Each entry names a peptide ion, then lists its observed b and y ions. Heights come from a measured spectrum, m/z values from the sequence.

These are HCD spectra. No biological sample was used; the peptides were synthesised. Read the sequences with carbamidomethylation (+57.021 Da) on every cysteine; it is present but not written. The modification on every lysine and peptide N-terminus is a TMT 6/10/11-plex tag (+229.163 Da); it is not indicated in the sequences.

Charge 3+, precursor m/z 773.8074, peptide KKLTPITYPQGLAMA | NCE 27
221.095 | 23.89 y2
292.133 | 5.97 y3
462.238 | 1.49 y5
529.389 | 1.49 b3 2+
579.913 | 7.46 b4 2+
587.428 | 1.49 b1
684.981 | 13.44 b6 2+
687.349 | 10.45 y7
735.505 | 28.35 b7 2+
817.036 | 100.00 b8 2+
865.563 | 1.49 b9 2+
929.592 | 20.90 b10 2+
958.103 | 56.71 b11 2+
1014.645 | 22.39 b12 2+
1050.163 | 34.33 b13 2+

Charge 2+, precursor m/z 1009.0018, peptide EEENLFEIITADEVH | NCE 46
156.077 | 100.00 y1
255.145 | 10.00 y2
359.213 | 21.00 b1
488.255 | 22.00 b2
499.215 | 1.00 y4
617.298 | 29.00 b3
731.341 | 83.01 b4
844.425 | 54.98 b5
991.493 | 22.00 b6
1120.536 | 25.00 b7
1233.620 | 2.00 b8

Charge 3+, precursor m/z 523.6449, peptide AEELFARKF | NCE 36
166.086 | 3.00 y1
301.207 | 8.00 b1
375.745 | 3.00 y4 2+
430.250 | 26.00 b2
449.279 | 3.00 y5 2+
505.821 | 43.99 y6 2+
523.344 | 68.99 y2
523.795 | 25.00 b7 2+
559.292 | 100.00 b3
570.342 | 21.00 y7 2+
634.864 | 20.00 y8 2+
672.377 | 85.01 b4
750.482 | 3.00 y4
819.445 | 25.00 b5
890.482 | 12.00 b6
897.551 | 4.00 y5
1010.635 | 3.00 y6
1046.583 | 4.00 b7
1268.720 | 2.00 y8

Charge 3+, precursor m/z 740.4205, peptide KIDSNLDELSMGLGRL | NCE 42
132.102 | 2.00 y1
288.203 | 3.00 y2
294.218 | 20.00 b1 2+
345.224 | 8.00 y3
350.760 | 7.00 b2 2+
367.205 | 6.00 y7 2+
408.273 | 100.00 b3 2+
451.789 | 15.00 b4 2+
458.309 | 3.00 y4
508.811 | 42.99 b5 2+
515.330 | 20.00 y5
565.353 | 14.00 b6 2+
587.428 | 14.00 b1
602.324 | 2.00 y11 2+
622.866 | 77.98 b7 2+
646.370 | 11.00 y6
687.387 | 38.99 b8 2+
733.403 | 35.01 y7
743.930 | 10.00 b9 2+
787.445 | 5.00 b10 2+
815.539 | 10.00 b3
846.487 | 13.00 y8
881.477 | 2.00 b12 2+
975.529 | 26.00 y9
1016.614 | 6.00 b5
1090.556 | 15.00 y10
1203.640 | 5.00 y11
1404.715 | 9.00 y13

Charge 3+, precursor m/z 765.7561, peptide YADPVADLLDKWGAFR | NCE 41
175.119 | 18.99 y1
322.187 | 3.00 y2
393.224 | 23.00 y3
450.246 | 8.00 y4
464.271 | 15.00 b2
497.295 | 31.01 y6 2+
554.809 | 2.00 y7 2+
579.298 | 100.00 b3
611.351 | 2.00 y8 2+
636.325 | 8.00 y5
667.893 | 20.00 y9 2+
676.350 | 11.00 b4
725.406 | 2.00 y10 2+
760.925 | 3.00 y11 2+
775.419 | 8.00 b5
810.459 | 2.00 y12 2+
830.472 | 2.00 b11 2+
846.456 | 3.00 b6
858.985 | 18.99 y13 2+
916.499 | 1.00 y14 2+
952.017 | 2.00 y15 2+
961.483 | 17.00 b7
993.583 | 11.00 y6
1061.075 | 2.00 b15 2+
1074.567 | 2.00 b8
1108.610 | 5.00 y7
1187.651 | 1.00 b9
1221.694 | 3.00 y8
1302.678 | 3.00 b10
1334.778 | 4.00 y9
1449.805 | 3.00 y10
1520.842 | 4.00 y11
1716.964 | 2.00 y13

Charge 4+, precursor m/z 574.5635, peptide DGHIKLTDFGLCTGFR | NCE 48
175.119 | 52.00 y1
270.142 | 47.00 b3 2+
322.187 | 7.00 y2
326.684 | 5.00 b4 2+
337.211 | 43.99 b5 3+
345.197 | 35.01 b1
374.906 | 5.00 b6 3+
379.209 | 26.00 y3
402.219 | 56.98 b2
446.931 | 10.00 b8 3+
480.257 | 36.01 y4
505.313 | 33.01 b5 2+
539.278 | 100.00 b3
561.855 | 6.00 b6 2+
612.379 | 3.00 b7 2+
640.287 | 37.99 y5
652.362 | 12.00 b4
669.893 | 33.01 b8 2+
743.427 | 2.00 b9 2+
753.371 | 6.00 y6
771.938 | 3.00 b10 2+
810.393 | 11.00 y7
957.461 | 4.00 y8

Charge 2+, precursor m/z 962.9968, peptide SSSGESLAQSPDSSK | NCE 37
317.202 | 21.00 b1
376.276 | 28.00 y1
404.234 | 16.00 b2
463.308 | 18.99 y2
491.266 | 13.00 b3
548.288 | 11.00 b4
550.340 | 100.00 y3
665.367 | 6.00 y4
677.330 | 43.99 b5
762.419 | 79.98 y5
764.362 | 50.98 b6
849.452 | 72.02 y6
877.446 | 43.99 b7
948.484 | 48.00 b8
977.510 | 18.99 y7
1048.547 | 36.01 y8
1076.542 | 39.99 b9
1161.631 | 8.00 y9
1163.574 | 23.00 b10
1248.663 | 12.00 y10
1375.654 | 18.01 b12
1377.706 | 2.00 y11
1434.727 | 5.00 y12
1462.686 | 2.00 b13
1521.759 | 3.00 y13
1549.718 | 2.00 b14
1608.791 | 3.00 y14

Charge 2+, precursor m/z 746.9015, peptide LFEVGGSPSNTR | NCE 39
175.119 | 47.00 y1
276.167 | 11.00 y2
343.254 | 96.00 b1
390.210 | 5.00 y3
477.242 | 4.00 y4
490.323 | 39.99 b2
574.294 | 28.00 y5
619.365 | 100.00 b3
661.326 | 6.00 y6
718.434 | 31.01 b4
832.477 | 30.00 b6
874.438 | 56.98 y9
919.509 | 50.98 b7
1003.480 | 33.01 y10
1103.593 | 7.00 b9
1150.549 | 68.02 y11
1217.636 | 5.00 b10

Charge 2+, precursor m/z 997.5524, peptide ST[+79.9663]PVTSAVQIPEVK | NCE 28
317.202 | 7.00 b1
376.276 | 30.00 y1
475.344 | 17.00 y2
498.216 | 100.00 b2
604.387 | 1.00 y3
694.337 | 8.00 b4
701.440 | 100.00 y4
814.524 | 12.00 y5
942.582 | 14.00 y6
953.454 | 3.00 b7
1041.651 | 7.00 y7
1052.523 | 8.00 b8
1112.688 | 5.00 y8
1180.581 | 7.00 b9
1199.720 | 6.00 y9
1293.665 | 15.00 b10
1300.767 | 7.00 y10
1496.889 | 56.01 y12
1519.761 | 2.00 b12
1618.829 | 1.00 b13

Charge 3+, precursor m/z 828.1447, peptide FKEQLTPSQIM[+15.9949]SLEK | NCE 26
376.276 | 12.50 y1
505.318 | 25.00 y2
552.845 | 25.00 b5 2+
603.368 | 100.00 b6 2+
639.352 | 50.00 y9 2+
695.411 | 12.50 b8 2+
705.434 | 37.50 y4
759.440 | 50.00 b9 2+
815.982 | 50.00 b10 2+
852.470 | 25.00 y5
889.500 | 25.00 b11 2+
1205.729 | 37.50 b6
1277.697 | 25.00 y9

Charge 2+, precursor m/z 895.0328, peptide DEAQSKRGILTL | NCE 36
233.150 | 6.00 y2
345.197 | 36.01 b1
474.240 | 29.00 b2
515.353 | 6.00 y7 2+
545.277 | 11.00 b3
637.367 | 21.00 b7 2+
658.417 | 37.01 y10 2+
665.878 | 12.00 b8 2+
672.440 | 6.00 y6
673.335 | 11.00 b4
722.420 | 22.00 b9 2+
722.938 | 100.00 y11 2+
778.962 | 39.99 b10 2+
829.486 | 34.01 b11 2+
1116.730 | 7.00 y8
1244.789 | 9.00 y9
1315.826 | 14.00 y10
1444.869 | 23.00 y11